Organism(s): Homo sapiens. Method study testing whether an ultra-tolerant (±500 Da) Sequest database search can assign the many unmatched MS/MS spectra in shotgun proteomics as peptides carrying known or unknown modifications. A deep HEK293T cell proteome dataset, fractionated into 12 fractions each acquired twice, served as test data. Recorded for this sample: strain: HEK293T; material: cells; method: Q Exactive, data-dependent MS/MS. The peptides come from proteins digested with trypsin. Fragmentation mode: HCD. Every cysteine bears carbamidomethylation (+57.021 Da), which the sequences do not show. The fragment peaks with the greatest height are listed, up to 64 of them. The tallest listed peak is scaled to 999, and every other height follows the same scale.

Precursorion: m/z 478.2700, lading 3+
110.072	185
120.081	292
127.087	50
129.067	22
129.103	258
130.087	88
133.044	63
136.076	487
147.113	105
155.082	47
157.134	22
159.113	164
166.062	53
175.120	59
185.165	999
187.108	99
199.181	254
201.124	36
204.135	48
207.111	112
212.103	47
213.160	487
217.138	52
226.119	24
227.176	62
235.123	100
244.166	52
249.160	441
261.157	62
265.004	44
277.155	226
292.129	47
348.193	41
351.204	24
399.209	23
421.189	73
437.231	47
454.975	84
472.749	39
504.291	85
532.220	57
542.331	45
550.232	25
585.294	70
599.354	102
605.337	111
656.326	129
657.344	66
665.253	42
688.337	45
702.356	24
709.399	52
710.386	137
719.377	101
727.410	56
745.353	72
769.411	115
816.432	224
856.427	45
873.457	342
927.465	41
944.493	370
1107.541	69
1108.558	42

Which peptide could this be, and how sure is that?
LVIYAGPNTNSRK
Reliability: confident, 99%
Competing matches: none

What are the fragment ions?
127.087: GP-CO internal, 129.067: AG internal, 129.103: y1-H2O, 130.087: y1-NH3, 136.076: imm(Y), 147.113: y1, 155.082: GP internal, 185.165: a2, 212.103: PN internal, 213.160: b2, 226.119: AGP internal, 249.160: IY-CO internal, 277.155: IY internal, 292.129: YAG internal, 348.193: IYA internal, 437.231: y8++, 472.749: y9++, 504.291: y4, 542.331: b5-H2O, 599.354: b6-H2O, 605.337: y5, 702.356: y6-NH3, 719.377: y6, 816.432: y7, 856.427: y8-NH3, 873.457: y8, 927.465: y9-NH3, 944.493: y9

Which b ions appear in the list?
b2.

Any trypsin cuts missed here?
Yes, 1; the enzyme did not cut after R12.

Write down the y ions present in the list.
y1, y4, y5, y6, y7, y8 and y9.